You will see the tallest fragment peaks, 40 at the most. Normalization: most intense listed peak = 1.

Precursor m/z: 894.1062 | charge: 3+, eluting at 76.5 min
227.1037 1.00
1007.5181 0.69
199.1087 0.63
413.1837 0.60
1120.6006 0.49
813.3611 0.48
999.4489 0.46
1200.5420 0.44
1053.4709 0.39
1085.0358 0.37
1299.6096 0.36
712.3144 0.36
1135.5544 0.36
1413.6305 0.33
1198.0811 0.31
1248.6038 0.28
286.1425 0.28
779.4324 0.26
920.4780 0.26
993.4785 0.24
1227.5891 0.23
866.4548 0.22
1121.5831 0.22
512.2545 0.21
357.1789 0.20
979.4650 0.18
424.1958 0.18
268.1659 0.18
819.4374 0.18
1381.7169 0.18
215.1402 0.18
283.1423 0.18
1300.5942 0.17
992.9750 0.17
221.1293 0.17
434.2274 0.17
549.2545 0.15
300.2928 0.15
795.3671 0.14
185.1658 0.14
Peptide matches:
- AVEYFRGDDFVNFLSTNGEMLKK (0.90)
Molecular formula: C121H182N30O37S
Calculated monoisotopic mass: 2679.3003 Da
Matched intensity: 29%
Backbone bonds with an ion: 8 of 22
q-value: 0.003
Source protein: Translocation protein SEC62 (PF3D7_1438100, Q8IL86)
Taxon: Plasmodium falciparum
Precursor neutral mass: 2679.297 Da
Order not fixed by the main ion series: A1-D9, N17-K23
Marked peaks: y7+ at 819.4374 | y8+ at 920.4780 | b17-H2O++ at 979.4650 | y9+ at 1007.5181 | b9+ at 1053.4709 | y10+ at 1120.6006 | b10+ at 1200.5420 | b11+ at 1299.6096 | y12+ at 1381.7169 | b12+ at 1413.6305

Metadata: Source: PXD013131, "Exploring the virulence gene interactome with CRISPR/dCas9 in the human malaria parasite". Sample: Plasmodium falciparum 3D7. Formaldehyde cross-linked ring-stage parasites, nuclear chromatin sonicated, anti-HA immunoprecipitation of dCas9-3HA, on-bead trypsin/LysC digestion, C18 StageTip desalting; nanoLC-MS/MS data-dependent label-free on Q Exactive HF-X. The sample: strain: 3D7. Cleaved with trypsin. Which instrument and fragmentation? Q Exactive HF-X and HCD.